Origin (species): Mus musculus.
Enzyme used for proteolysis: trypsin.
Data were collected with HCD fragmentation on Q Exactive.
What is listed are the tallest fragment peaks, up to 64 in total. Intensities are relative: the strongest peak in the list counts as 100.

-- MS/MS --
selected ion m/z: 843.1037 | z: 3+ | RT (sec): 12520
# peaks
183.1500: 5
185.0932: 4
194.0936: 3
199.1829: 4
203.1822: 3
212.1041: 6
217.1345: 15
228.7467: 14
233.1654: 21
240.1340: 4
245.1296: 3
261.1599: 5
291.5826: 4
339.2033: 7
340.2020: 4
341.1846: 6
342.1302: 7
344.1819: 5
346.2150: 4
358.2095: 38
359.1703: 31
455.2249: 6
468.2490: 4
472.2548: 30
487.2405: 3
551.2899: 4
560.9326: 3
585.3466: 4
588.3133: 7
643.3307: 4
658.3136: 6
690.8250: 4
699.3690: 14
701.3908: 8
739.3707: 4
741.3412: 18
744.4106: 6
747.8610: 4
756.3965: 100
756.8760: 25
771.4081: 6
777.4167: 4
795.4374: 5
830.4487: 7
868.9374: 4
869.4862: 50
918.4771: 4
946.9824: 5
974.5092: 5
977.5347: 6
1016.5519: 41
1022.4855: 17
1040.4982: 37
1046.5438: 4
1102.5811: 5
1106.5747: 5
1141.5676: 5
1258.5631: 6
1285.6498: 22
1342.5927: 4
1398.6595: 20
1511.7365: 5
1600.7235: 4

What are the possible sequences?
{"(pyro)-QKVEGSEPTTPFNLFIGNLNPNK": 0.99}

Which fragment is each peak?
- 261.1599: y2
- 358.2095: y3
- 472.2548: y4
- 585.3466: y5
- 699.3690: y6
- 756.3965: y7
- 869.4862: y8
- 1016.5519: y9
- 744.4106: y13^2
- 240.1340: b2
- 339.2033: b3
- 468.2490: b4
- 741.3412: b7
- 1040.4982: b10
- 1398.6595: b13
- 1511.7365: b14
- 341.1846: y3-NH3
- 455.2249: y4-NH3
- 739.3707: y7-NH3
- 1022.4855: b10-H2O
- 690.8250: b13-H2O^2
- 747.8610: b14-NH3^2
- 212.1041: internal NP
- 217.1345: internal PF-CO
- 245.1296: internal PF
- 359.1703: internal PFN